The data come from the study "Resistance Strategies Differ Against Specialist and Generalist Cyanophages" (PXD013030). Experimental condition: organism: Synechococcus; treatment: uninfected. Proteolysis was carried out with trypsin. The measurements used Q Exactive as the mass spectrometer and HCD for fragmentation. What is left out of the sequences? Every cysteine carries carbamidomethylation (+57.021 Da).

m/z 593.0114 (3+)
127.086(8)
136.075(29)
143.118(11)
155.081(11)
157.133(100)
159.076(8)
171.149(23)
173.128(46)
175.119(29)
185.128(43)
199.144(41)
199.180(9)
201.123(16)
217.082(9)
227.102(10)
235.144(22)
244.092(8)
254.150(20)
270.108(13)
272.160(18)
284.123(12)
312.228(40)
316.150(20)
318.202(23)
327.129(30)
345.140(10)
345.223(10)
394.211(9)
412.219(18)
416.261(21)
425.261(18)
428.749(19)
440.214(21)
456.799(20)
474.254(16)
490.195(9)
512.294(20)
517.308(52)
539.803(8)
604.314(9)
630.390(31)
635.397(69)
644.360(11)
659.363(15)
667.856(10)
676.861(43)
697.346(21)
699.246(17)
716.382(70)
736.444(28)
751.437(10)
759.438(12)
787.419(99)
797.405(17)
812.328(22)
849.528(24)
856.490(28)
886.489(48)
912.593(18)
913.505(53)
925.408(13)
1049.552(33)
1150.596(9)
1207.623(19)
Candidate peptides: {"VVLLPGDGIGPEITAVAR": "near certain, 99%"}
Modifications: none
Elemental formula: C80H137N21O24
Precursor mass error: -1.2 ppm
Precursor neutral mass: 1776.012 Da
Stretches of unproven order: P5-G8, V16-A17
Peaks accounted for: 171.149 a2, 175.119 y1, 199.144 b2, 270.108 int(PGD), 284.123 int(GPE), 312.228 b3, 327.129 int(PGDG), 345.223 y3, 416.261 y4, 428.749 y8²⁺, 440.214 int(PGDGI), 517.308 y5, 630.390 y6, 667.856 y14-H2O²⁺, 676.861 y14²⁺, 751.437 b8, 759.438 y7, 856.490 y8, 913.505 y9
Further peaks fit a co-eluting peptide: ALSIDAGTYVAGFSHLR [z=3] - 185.128 b2, 272.160 b3, 425.261 y3, 512.294 y4, 659.363 y5, 716.382 y6, 787.419 y7, 886.489 y8, 1049.552 y9, 1150.596 y10, 1207.623 y11